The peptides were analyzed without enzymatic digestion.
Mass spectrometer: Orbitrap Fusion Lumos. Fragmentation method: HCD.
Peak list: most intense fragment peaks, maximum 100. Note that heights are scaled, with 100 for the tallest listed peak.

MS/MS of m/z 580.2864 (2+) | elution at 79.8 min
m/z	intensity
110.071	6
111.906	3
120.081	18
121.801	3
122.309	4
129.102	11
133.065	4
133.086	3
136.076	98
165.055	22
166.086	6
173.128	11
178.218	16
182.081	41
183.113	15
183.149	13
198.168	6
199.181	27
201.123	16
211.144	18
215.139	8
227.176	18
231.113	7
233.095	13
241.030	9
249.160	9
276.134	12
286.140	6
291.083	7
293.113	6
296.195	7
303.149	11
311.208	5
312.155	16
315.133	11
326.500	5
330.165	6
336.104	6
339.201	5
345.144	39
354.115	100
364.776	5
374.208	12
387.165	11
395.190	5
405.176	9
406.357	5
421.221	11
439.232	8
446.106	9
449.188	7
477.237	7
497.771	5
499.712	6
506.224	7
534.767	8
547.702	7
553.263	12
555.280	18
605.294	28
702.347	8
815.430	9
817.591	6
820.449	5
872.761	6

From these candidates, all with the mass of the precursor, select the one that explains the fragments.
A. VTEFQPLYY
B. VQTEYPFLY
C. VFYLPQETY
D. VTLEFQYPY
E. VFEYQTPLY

A, i.e. VTEFQPLYY.

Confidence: firm
Explained peaks: 182.081 y1 | 345.144 y2 | 555.280 y4 | 201.123 b2 | 330.165 b3 | 477.237 b4 | 605.294 b5 | 702.347 b6 | 815.430 b7 | 183.113 b2-18 | 312.155 b3-18 | 173.128 a2 | 339.201 internal QPL | 374.208 internal PLY | 387.165 internal EFQ-18 | 405.176 internal EFQ | 506.224 internal TEFQ | 120.081 immonium F | 136.076 immonium Y